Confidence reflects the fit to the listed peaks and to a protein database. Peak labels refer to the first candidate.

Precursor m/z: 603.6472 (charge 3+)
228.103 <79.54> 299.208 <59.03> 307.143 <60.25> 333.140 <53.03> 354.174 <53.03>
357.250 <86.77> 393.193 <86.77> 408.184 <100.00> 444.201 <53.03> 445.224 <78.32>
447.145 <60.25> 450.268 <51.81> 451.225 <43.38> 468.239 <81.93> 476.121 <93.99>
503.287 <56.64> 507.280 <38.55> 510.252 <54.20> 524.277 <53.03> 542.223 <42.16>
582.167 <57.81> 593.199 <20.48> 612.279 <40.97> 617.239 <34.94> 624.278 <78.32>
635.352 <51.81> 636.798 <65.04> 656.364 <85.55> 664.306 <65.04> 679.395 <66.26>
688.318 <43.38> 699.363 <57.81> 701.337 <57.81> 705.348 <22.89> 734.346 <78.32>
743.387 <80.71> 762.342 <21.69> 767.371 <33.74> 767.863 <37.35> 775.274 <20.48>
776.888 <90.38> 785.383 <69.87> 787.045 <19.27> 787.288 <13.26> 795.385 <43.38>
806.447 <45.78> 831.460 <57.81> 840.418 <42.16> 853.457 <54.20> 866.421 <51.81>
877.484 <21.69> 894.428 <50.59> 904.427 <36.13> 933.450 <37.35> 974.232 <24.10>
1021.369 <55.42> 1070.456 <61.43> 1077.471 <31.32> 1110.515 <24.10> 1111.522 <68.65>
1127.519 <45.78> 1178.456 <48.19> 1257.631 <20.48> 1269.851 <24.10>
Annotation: 299.21 = b3, 307.14 = y2, 393.19 = y6²⁺, 444.20 = y3, 688.32 = y5, 743.39 = b14-NH3²⁺, 785.38 = y6, 806.45 = b8, 877.48 = b9
What it could be:
- GKLPQPGQAFPLMHC[Carbamidomethyl]K, probability 90%
Theoretical neutral mass: 1807.9226 Da | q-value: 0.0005 | Order not shown by the fragments: G1-L3, P4-Q8, L12-M13, C15-K16

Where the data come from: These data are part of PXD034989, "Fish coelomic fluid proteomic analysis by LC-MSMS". Proteins were cut into peptides with trypsin. Measured on timsTOF Pro.